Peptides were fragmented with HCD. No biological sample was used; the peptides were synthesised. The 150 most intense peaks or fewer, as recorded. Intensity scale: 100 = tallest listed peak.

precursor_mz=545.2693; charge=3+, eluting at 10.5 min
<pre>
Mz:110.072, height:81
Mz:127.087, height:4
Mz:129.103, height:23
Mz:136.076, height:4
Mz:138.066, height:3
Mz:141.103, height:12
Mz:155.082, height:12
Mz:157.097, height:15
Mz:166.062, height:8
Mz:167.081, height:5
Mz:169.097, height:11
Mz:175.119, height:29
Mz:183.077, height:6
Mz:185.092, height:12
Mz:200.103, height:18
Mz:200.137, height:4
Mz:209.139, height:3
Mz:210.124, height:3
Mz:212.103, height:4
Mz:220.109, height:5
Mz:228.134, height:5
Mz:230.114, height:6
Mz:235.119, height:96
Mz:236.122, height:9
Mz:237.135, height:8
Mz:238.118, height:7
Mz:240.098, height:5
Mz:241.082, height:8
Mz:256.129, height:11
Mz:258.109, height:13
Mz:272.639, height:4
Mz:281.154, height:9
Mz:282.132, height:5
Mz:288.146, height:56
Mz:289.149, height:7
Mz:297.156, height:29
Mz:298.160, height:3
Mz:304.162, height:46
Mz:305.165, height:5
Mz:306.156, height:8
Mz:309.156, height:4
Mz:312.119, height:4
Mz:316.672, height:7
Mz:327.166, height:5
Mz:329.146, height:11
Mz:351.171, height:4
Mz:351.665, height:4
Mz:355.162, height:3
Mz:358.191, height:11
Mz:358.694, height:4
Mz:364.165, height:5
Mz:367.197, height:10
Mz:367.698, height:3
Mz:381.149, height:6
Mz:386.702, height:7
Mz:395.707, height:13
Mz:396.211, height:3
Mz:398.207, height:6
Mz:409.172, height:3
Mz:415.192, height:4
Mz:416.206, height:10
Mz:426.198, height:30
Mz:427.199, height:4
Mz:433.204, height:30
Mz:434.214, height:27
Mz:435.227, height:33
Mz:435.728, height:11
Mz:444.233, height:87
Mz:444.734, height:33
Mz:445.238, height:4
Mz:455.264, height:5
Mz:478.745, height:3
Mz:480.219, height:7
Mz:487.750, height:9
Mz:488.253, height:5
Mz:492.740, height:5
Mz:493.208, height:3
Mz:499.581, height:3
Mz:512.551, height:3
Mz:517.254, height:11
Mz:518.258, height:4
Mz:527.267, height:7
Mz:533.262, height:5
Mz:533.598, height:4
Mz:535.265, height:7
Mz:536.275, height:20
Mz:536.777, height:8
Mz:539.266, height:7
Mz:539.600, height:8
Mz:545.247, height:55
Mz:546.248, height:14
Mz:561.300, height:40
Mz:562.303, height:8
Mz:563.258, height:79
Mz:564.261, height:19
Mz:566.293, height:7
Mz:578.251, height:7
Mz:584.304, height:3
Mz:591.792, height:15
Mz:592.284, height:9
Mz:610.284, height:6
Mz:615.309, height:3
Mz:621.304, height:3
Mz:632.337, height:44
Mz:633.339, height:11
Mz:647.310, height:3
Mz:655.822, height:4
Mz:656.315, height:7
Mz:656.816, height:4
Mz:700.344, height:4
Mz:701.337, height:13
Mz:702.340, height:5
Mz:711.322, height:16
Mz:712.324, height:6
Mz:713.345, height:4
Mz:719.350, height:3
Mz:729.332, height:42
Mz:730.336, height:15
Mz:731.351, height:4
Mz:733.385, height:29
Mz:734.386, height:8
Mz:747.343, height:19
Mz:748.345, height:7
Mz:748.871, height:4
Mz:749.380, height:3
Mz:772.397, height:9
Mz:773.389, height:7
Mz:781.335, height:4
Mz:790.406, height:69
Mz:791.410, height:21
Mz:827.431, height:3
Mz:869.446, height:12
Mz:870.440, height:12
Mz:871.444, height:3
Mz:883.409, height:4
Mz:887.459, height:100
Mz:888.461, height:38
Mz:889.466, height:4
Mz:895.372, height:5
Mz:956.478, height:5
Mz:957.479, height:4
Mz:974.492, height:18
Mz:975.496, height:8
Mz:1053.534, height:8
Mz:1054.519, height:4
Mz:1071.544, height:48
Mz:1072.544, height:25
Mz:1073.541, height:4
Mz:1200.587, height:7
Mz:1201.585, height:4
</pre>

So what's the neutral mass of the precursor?
By the relation M = (m/z − 1.00728) × 3, M is 1632.786 Da.

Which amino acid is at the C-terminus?
Arginine (R).

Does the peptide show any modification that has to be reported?
Modifications to report: none.

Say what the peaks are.
175.119 = y(1) +R, 304.162 = y(2) +E, 433.204 = y(3) +E, 561.300 = y(4) +K, 281.154 = y(4)++, 632.337 = y(5) +A, 316.672 = y(5)++, 733.385 = y(6) +T, 367.197 = y(6)++, 790.406 = y(7) +G, 395.707 = y(7)++, 887.459 = y(8) +P, 444.233 = y(8)++, 974.492 = y(9) +S, 487.750 = y(9)++, 1071.544 = y(10) +P, 536.275 = y(10)++, 1200.587 = y(11) +E, 700.344 = y(13)++ +AQ, 748.871 = y(14)++ +P, 499.581 = y(14)+++, 235.119 = b(2) +HP, 306.156 = b(3) +A, 434.214 = b(4) +Q, 563.258 = b(5) +E, 282.132 = b(5)++, 747.343 = b(7) +PS, 415.192 = y(3)-H2O, 272.639 = y(4)-NH3++, 615.309 = y(5)-NH3, 358.191 = y(6)-H2O++, 772.397 = y(7)-H2O, 386.702 = y(7)-H2O++, 869.446 = y(8)-H2O, 435.227 = y(8)-H2O++, 956.478 = y(9)-H2O, 478.745 = y(9)-H2O++, 1053.534 = y(10)-H2O, 1054.519 = y(10)-NH3, 527.267 = y(10)-H2O++, 591.792 = y(11)-H2O++, 592.284 = y(11)-NH3++, 655.822 = y(12)-H2O++, 656.315 = y(12)-NH3++, 288.146 = b(3)-H2O, 416.206 = b(4)-H2O, 729.332 = b(7)-H2O, 883.409 = b(9)-H2O, 535.265 = a(5), 719.350 = a(7), 539.266 = parent-H2O+++, 127.087 = int. PG-CO, 141.103 = int. PA-CO, 155.082 = int. PG, 157.097 = int. PS-CO, 167.081 = int. PS-H2O, 169.097 = int. PA, 185.092 = int. PS, 200.103 = int. AQ, 212.103 = int. GTA-H2O, 230.114 = int. GTA, 238.118 = int. PGT-H2O, 240.098 = int. QE-H2O, 256.129 = int. PGT, 258.109 = int. QE, 297.156 = int. PAQ, 327.166 = int. PGTA, 329.146 = int. AQE, 355.162 = int. QEP, 426.198 = int. PAQE, 455.264 = int. PGTAK, 584.304 = int. PGTAKE, 610.284 = int. PAQEPS, 110.072 = H immonium, 236.122 = b(2) iso1, 289.149 = b(3)-H2O iso1, 298.160 = int. PAQ iso1, 305.165 = y(2) iso1, 358.694 = y(6)-H2O++ iso1, 367.698 = y(6)++ iso1, 396.211 = y(7)++ iso1, 427.199 = int. PAQE iso1, 435.728 = y(8)-H2O++ iso1, 444.734 = y(8)++ iso1, 445.238 = y(8)++ iso2, 488.253 = y(9)++ iso1, 536.777 = y(10)++ iso1, 539.600 = parent-H2O+++ iso1, 562.303 = y(4) iso1, 564.261 = b(5) iso1, 633.339 = y(5) iso1, 656.816 = y(12)-NH3++ iso1, 730.336 = b(7)-H2O iso1, 734.386 = y(6) iso1, 748.345 = b(7) iso1, 791.410 = y(7) iso1, 888.461 = y(8) iso1, 889.466 = y(8) iso2, 957.479 = y(9)-H2O iso1, 975.496 = y(9) iso1, 1072.544 = y(10) iso1, 1073.541 = y(10) iso2, 1201.585 = y(11) iso1

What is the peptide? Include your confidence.
1. HPAQEPSPGTAKEER (99%)